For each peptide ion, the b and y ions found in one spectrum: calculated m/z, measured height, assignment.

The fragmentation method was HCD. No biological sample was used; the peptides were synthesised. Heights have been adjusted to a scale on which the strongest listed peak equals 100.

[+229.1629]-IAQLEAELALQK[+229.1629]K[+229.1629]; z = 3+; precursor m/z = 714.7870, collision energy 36
BEGIN PEAKS
343.254: 54.2 = b1,
376.276: 52.5 = y1,
414.291: 30.5 = b2,
487.842: 32.2 = y4++,
523.360: 25.4 = y5++,
542.350: 33.9 = b3,
579.902: 25.4 = y6++,
655.434: 32.2 = b4,
679.942: 37.3 = y8++,
733.534: 35.6 = y2,
744.464: 23.7 = y9++,
784.477: 42.4 = b5,
801.006: 32.2 = y10++,
861.592: 37.3 = y3,
884.043: 27.1 = b12++,
900.553: 100.0 = y12++,
974.676: 25.4 = y4,
984.556: 57.6 = b7,
1045.713: 23.7 = y5,
1158.797: 16.9 = y6,
1168.677: 15.3 = b9
END PEAKS

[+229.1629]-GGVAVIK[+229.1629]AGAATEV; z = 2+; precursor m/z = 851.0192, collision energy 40
BEGIN PEAKS
287.192: 16.0 = b1,
344.213: 32.0 = b2,
443.282: 55.0 = b3,
514.319: 89.0 = b4,
542.368: 51.0 = b7++,
577.887: 26.0 = b8++,
606.397: 63.0 = b9++,
613.387: 100.0 = b5,
641.916: 61.0 = b10++,
677.435: 47.0 = b11++,
726.471: 44.0 = b6,
727.958: 19.0 = b12++,
792.480: 18.0 = b13++,
975.567: 16.0 = y8,
1088.651: 10.0 = y9,
1187.720: 6.0 = y10,
1258.757: 7.0 = y11
END PEAKS

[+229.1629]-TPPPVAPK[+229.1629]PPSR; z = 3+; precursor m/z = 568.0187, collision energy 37
BEGIN PEAKS
175.119: 22.2 = y1,
331.218: 92.6 = b1,
428.271: 14.8 = b2,
455.787: 51.9 = y6++,
456.257: 29.6 = y4,
491.306: 22.2 = y7++,
589.366: 48.1 = y9++,
623.900: 22.2 = b8++,
637.893: 100.0 = y10++,
686.419: 96.3 = y11++,
721.445: 11.1 = b5,
764.469: 7.4 = b11++,
792.482: 7.4 = b6,
910.567: 40.7 = y6,
981.604: 18.5 = y7,
1080.673: 3.7 = y8,
1177.725: 22.2 = y9,
1274.778: 11.1 = y10
END PEAKS

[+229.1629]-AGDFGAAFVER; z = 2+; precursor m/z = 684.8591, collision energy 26
BEGIN PEAKS
175.119: 46.0 = y1,
301.207: 16.0 = b1,
473.256: 100.0 = b3,
620.324: 7.0 = b4,
677.346: 13.0 = b5,
748.383: 8.0 = b6,
749.394: 10.0 = y7,
819.420: 17.0 = b7,
896.462: 98.0 = y8,
966.488: 16.0 = b8,
1065.557: 9.0 = b9,
1068.511: 15.0 = y10,
1194.599: 41.0 = b10
END PEAKS

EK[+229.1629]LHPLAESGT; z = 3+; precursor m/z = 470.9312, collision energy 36
BEGIN PEAKS
120.066: 81.8 = y1,
177.087: 18.2 = y2,
264.119: 1.3 = y3,
369.229: 88.3 = b4++,
417.755: 40.3 = b5++,
474.297: 59.7 = b6++,
487.308: 81.8 = b2,
509.816: 59.7 = b7++,
574.337: 27.3 = b8++,
600.392: 96.1 = b3,
617.853: 9.1 = b9++,
646.364: 3.9 = b10++,
737.451: 100.0 = b4
END PEAKS

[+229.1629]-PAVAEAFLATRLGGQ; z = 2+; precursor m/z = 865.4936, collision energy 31
BEGIN PEAKS
147.076: 20.0 = y1,
204.098: 5.0 = y2,
261.119: 6.0 = y3,
327.223: 2.0 = b1,
374.203: 12.0 = y4,
398.260: 79.0 = b2,
497.328: 100.0 = b3,
530.305: 7.0 = y5,
568.366: 42.0 = b4,
631.352: 11.0 = y6,
678.896: 38.0 = b11++,
697.408: 51.0 = b5,
702.389: 19.0 = y7,
735.438: 17.0 = b12++,
763.948: 13.0 = b13++,
768.445: 33.0 = b6,
792.459: 37.0 = b14++,
815.473: 21.0 = y8,
915.514: 32.0 = b7,
962.542: 23.0 = y9,
1028.598: 23.0 = b8,
1033.579: 42.0 = y10,
1099.635: 12.0 = b9,
1162.621: 29.0 = y11,
1200.683: 6.0 = b10,
1233.659: 67.0 = y12,
1332.727: 25.0 = y13,
1403.764: 13.0 = y14
END PEAKS

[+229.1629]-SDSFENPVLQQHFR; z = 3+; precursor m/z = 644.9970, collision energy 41
BEGIN PEAKS
175.119: 37.0 = y1,
230.127: 3.0 = y3++,
317.202: 10.0 = b1,
322.187: 23.0 = y2,
414.727: 3.0 = y6++,
432.229: 65.0 = b2,
459.246: 22.0 = y3,
464.262: 1.0 = y7++,
512.788: 2.0 = y8++,
519.261: 100.0 = b3,
587.305: 22.0 = y4,
666.330: 71.0 = b4,
715.363: 38.0 = y5,
751.381: 2.0 = y12++,
795.372: 82.0 = b5,
828.448: 79.0 = y6,
909.415: 76.0 = b6,
927.516: 17.0 = y7,
1006.468: 2.0 = b7,
1024.569: 22.0 = y8,
1105.536: 2.0 = b8,
1138.612: 2.0 = y9
END PEAKS

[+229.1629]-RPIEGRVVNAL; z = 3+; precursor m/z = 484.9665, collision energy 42
BEGIN PEAKS
132.102: 100.0 = y1,
193.639: 50.0 = b1++,
203.139: 36.1 = y2,
242.166: 5.6 = b2++,
298.708: 8.3 = b3++,
363.229: 30.6 = b4++,
386.271: 27.8 = b1,
391.740: 22.2 = b5++,
469.790: 25.0 = b6++,
483.324: 11.1 = b2,
519.325: 8.3 = b7++,
568.859: 16.7 = b8++,
625.880: 30.6 = b9++,
725.451: 5.6 = b4,
728.441: 13.9 = y7,
782.472: 5.6 = b5,
857.484: 13.9 = y8,
970.568: 5.6 = y9,
1067.621: 22.2 = y10
END PEAKS

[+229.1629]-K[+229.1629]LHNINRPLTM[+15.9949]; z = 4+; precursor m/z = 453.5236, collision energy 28
BEGIN PEAKS
166.053: 39.0 = y1,
267.101: 18.0 = y2,
279.862: 16.0 = b3+++,
294.218: 7.0 = b1++,
317.876: 84.0 = b4+++,
350.760: 19.0 = b2++,
355.571: 11.0 = b5+++,
393.585: 4.0 = b6+++,
419.289: 100.0 = b3++,
430.737: 1.0 = y7++,
445.619: 28.0 = b7+++,
476.311: 79.0 = b4++,
477.238: 7.0 = y4,
477.970: 6.0 = b8+++,
515.664: 57.0 = b9+++,
532.853: 5.0 = b5++,
549.347: 80.0 = b10+++,
589.874: 2.0 = b6++,
633.339: 7.0 = y5,
700.512: 1.0 = b2,
747.382: 45.0 = y6,
860.466: 8.0 = y7,
974.509: 1.0 = y8
END PEAKS

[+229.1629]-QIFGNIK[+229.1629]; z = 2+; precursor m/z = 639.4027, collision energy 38
BEGIN PEAKS
358.229: 100.0 = b1,
376.276: 48.0 = y1,
471.313: 43.0 = b2,
489.360: 13.0 = y2,
603.403: 11.0 = y3,
618.381: 18.0 = b3,
660.424: 34.0 = y4,
675.403: 8.0 = b4,
789.446: 25.0 = b5,
807.493: 39.0 = y5,
902.530: 11.0 = b6,
920.577: 30.0 = y6
END PEAKS